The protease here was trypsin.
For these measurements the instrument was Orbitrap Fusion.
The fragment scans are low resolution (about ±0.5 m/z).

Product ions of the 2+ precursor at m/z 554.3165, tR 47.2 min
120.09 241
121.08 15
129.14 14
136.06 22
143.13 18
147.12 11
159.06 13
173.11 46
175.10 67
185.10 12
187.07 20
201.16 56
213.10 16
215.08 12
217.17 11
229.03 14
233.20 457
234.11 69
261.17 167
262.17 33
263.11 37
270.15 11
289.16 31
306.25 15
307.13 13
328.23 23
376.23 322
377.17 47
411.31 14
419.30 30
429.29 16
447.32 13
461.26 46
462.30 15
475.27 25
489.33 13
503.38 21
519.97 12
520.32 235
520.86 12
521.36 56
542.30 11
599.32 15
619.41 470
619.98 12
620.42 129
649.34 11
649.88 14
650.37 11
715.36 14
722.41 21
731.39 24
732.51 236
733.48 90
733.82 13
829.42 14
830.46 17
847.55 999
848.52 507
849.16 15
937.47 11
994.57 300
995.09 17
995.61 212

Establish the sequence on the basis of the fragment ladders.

Neutral precursor mass: 1106.618 Da, from m/z 554.3165 at charge 2+.

Reading from the C-terminal end, the y series starts at water plus a proton (19.018):
y1 175.10: +156.08 = R
y3 419.30: +244.20 = possibly D + E, or F + P, or L/I + M, or M(+15.99) + P (order not shown)
y4 520.32: +101.02 = T
y5 619.41: +99.09 = V
y6 732.51: +113.10 = L/I
y7 847.55: +115.04 = D
y8 994.57: +147.02 = F
Whole peptide (MH+) minus the last y ion: 113.06 = L/I

Series: b; read from: N-terminus; start: a proton (1.007):
b2 261.17: +260.16 = possibly E + M, or F + L/I, or L/I + M(+15.99), or P + Y (order not shown)
b3 376.23: +115.06 = D

The steps fix LFDLVT(244.20 Da)R, where a mass stands for residues that they leave open. Leu and Ile weigh the same, so both are written L.

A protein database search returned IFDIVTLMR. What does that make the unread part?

LM accounts for the 244.20 gap (calc. 244.125).
Total: 1106.616 Da calculated, 1106.618 Da from the precursor.

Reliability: 99%
Labelled peaks: [(120.09, "imm(F)"), (175.10, "y1"), (233.20, "a2"), (261.17, "b2"), (289.16, "y2-NH3"), (376.23, "b3"), (377.17, "b3 iso1"), (419.30, "y3"), (461.26, "a4"), (503.38, "y4-NH3"), (520.32, "y4"), (619.41, "y5"), (732.51, "y6"), (733.48, "y6 iso1"), (847.55, "y7"), (848.52, "y7 iso1"), (994.57, "y8")]